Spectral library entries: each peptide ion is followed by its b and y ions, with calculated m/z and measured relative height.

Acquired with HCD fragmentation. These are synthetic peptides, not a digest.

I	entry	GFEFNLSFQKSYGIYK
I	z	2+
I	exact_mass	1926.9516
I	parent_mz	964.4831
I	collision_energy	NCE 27
147.1128 28 "y1"
205.0972 48 "b2"
310.1761 100 "y2"
334.1397 54 "b3"
423.2602 9 "y3"
480.2816 36 "y4"
481.2082 11 "b4"
567.3031 2 "y9(2+)"
595.2511 13 "b5"
610.8192 5 "y10(2+)"
643.3450 19 "y5"
667.3611 9 "y11(2+)"
708.3351 26 "b6"
724.3826 19 "y12(2+)"
730.3770 46 "y6"
753.3566 6 "b13(2+)"
795.3672 9 "b7"
797.9169 54 "y13(2+)"
809.8986 3 "b14(2+)"
858.4720 27 "y7"
862.4381 26 "y14(2+)"
891.4303 3 "b15(2+)"
935.9724 4 "y15(2+)"
942.4356 4 "b8"
986.5306 24 "y8"
1070.4941 6 "b9"
1133.5990 35 "y9"
1198.5891 3 "b10"
1220.6310 86 "y10"
1285.6212 8 "b11"
1333.7151 29 "y11"
1447.7579 24 "y12"
1505.7059 7 "b13"
1594.8264 9 "y13"
1618.7900 16 "b14"
1723.8690 3 "y14"
1781.8534 4 "b15"

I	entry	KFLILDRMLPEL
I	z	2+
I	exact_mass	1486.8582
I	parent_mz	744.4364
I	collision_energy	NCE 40
132.1019 8 "y1"
276.1707 25 "b2"
358.1973 83 "y3"
389.2547 33 "b3"
443.7791 8 "b7(2+)"
502.3388 12 "b4"
509.2993 5 "b8(2+)"
615.4229 5 "b5"
730.4498 5 "b6"
758.4229 60 "y6"
873.4499 50 "y7"
886.5509 18 "b7"
986.5339 100 "y8"
1017.5914 15 "b8"
1099.6180 97 "y9"
1130.6754 20 "b9"
1212.7020 95 "y10"
1359.7705 40 "y11"

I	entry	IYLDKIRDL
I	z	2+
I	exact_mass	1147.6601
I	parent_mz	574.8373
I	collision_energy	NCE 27
277.1547 46 "b2"
322.7081 2 "y5(2+)"
380.2216 3 "y6(2+)"
390.2387 5 "b3"
403.2299 8 "y3"
436.7636 44 "y7(2+)"
451.7766 5 "b7(2+)"
505.2657 8 "b4"
509.2900 15 "b8(2+)"
516.3140 15 "y4"
518.2953 100 "y8(2+)"
633.3607 2 "b5"
644.4090 21 "y5"
746.4447 3 "b6"
759.4359 46 "y6"
872.5200 74 "y7"
1035.5834 13 "y8"

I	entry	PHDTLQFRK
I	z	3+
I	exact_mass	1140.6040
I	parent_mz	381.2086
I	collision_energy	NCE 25
147.1128 3 "y1"
225.6448 2 "y3(2+)"
226.1004 3 "b4(2+)"
235.1190 24 "b2"
282.6425 1 "b5(2+)"
289.6741 4 "y4(2+)"
303.2139 4 "y2"
346.2161 5 "y5(2+)"
346.6718 2 "b6(2+)"
350.1459 9 "b3"
396.7400 8 "y6(2+)"
450.2823 43 "y3"
451.1936 43 "b4"
454.2534 33 "y7(2+)"
498.2565 3 "b8(2+)"
522.7829 100 "y8(2+)"
564.2776 13 "b5"
578.3409 48 "y4"
691.4250 6 "y5"
792.4727 9 "y6"
907.4996 7 "y7"

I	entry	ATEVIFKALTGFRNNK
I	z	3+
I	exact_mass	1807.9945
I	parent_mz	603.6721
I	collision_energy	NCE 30
173.0921 42 "b2"
302.1347 25 "b3"
401.2031 21 "b4"
418.7223 9 "y7(2+)"
510.7829 11 "y9(2+)"
574.8304 21 "y10(2+)"
639.8583 11 "b12(2+)"
648.3646 83 "y11(2+)"
704.9066 100 "y12(2+)"
735.3896 22 "y6"
754.4408 81 "y13(2+)"
818.9621 96 "y14(2+)"
836.4373 23 "y7"
869.4860 19 "y15(2+)"
949.5214 17 "y8"
1020.5585 21 "y9"

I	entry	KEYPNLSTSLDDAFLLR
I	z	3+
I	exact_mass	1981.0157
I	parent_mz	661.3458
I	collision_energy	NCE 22
175.1190 18 "y1"
258.1448 3 "b2"
274.6814 3 "y4(2+)"
288.2030 27 "y2"
310.2000 1 "y5(2+)"
316.6556 4 "b5(2+)"
367.7134 2 "y6(2+)"
373.1976 12 "b6(2+)"
401.2871 36 "y3"
416.7136 18 "b7(2+)"
421.2082 31 "b3"
425.2269 4 "y7(2+)"
467.2375 2 "b8(2+)"
481.7689 13 "y8(2+)"
510.7535 8 "b9(2+)"
518.2609 2 "b4"
525.2849 9 "y9(2+)"
548.3555 61 "y4"
567.2955 12 "b10(2+)"
575.8088 13 "y10(2+)"
619.3926 27 "y5"
624.8090 11 "b11(2+)"
632.3038 25 "b5"
675.8668 1 "y12(2+)"
682.3224 12 "b12(2+)"
717.8410 15 "b13(2+)"
734.4196 41 "y6"
745.3879 32 "b6"
781.4147 9 "y14(2+)"
791.3752 7 "b14(2+)"
832.4199 17 "b7"
847.9172 4 "b15(2+)"
849.4465 100 "y7"
862.9464 1 "y15(2+)"
904.4593 2 "b16(2+)"
933.4677 12 "b8"
962.5306 21 "y8"
1020.4996 18 "b9"
1049.5626 20 "y9"
1133.5837 4 "b10"
1150.6102 11 "y10"
1237.6423 4 "y11"
1248.6107 1 "b11"
1434.6747 1 "b13"

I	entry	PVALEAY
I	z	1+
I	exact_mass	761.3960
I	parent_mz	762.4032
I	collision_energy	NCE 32
182.0812 7 "y1"
197.1284 34 "b2"
253.1183 7 "y2"
268.1656 100 "b3"
381.2496 27 "b4"
382.1609 2 "y3"
495.2449 2 "y4"
510.2922 28 "b5"
566.2820 1 "y5"
581.3293 15 "b6"

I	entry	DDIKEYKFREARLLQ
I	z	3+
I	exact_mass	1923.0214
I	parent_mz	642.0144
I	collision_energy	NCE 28
147.0764 33 "y1"
231.0612 13 "b2"
662.3802 40 "y10(2+)"
726.9016 100 "y11(2+)"
776.3994 20 "b12(2+)"
790.9490 100 "y12(2+)"
847.4910 20 "y13(2+)"

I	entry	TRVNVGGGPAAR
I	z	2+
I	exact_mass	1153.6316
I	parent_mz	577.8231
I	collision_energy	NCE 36
175.1190 87 "y1"
246.1561 6 "y2"
258.1561 14 "b2"
357.2245 2 "b3"
371.2037 10 "b8(2+)"
414.2459 9 "y4"
419.7301 6 "b9(2+)"
455.2487 7 "b10(2+)"
471.2674 16 "y5"
527.2993 17 "y11(2+)"
528.2889 16 "y6"
570.3358 9 "b5"
585.3104 100 "y7"
627.3573 5 "b6"
684.3787 45 "y8"
741.4002 70 "b8"
798.4217 58 "y9"
897.4901 72 "y10"
909.4901 31 "b10"
980.5272 23 "b11"

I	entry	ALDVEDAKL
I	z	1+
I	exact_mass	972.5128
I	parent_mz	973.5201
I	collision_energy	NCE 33
185.1284 16 "b2"
260.1969 31 "y2"
300.1554 100 "b3"
331.2340 25 "y3"
399.2238 23 "b4"
446.2609 25 "y4"
528.2664 13 "b5"
575.3035 18 "y5"
643.2933 25 "b6"
674.3719 17 "y6"
714.3304 16 "b7"
789.3989 10 "y7"
842.4254 6 "b8"
902.4829 3 "y8"

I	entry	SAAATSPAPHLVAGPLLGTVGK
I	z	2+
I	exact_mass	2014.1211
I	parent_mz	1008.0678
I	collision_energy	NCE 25
147.1128 19 "y1"
204.1343 46 "y2"
230.1135 26 "b3"
301.1506 25 "b4"
303.2027 34 "y3"
402.1983 16 "b5"
404.2504 13 "y4"
461.2718 63 "y5"
489.2303 36 "b6"
574.3559 29 "y6"
586.2831 36 "b7"
657.3203 27 "b8"
679.9114 42 "y14(2+)"
763.9563 93 "y16(2+)"
784.4927 20 "y8"
806.4463 13 "b18(2+)"
807.4723 63 "y17(2+)"
841.5142 42 "y9"
857.9962 30 "y18(2+)"
891.4319 27 "b10"
893.5147 36 "y19(2+)"
912.5513 59 "y10"
929.0333 29 "y20(2+)"
1004.5160 47 "b11"
1011.6197 29 "y11"
1103.5844 46 "b12"
1124.7037 19 "y12"
1174.6215 37 "b13"
1231.6429 19 "b14"
1328.6957 12 "b15"
1358.8154 100 "y14"
1441.7798 20 "b16"
1526.9053 93 "y16"
1554.8639 30 "b17"
1613.9374 18 "y17"
1714.9850 15 "y18"
1812.0015 15 "b20"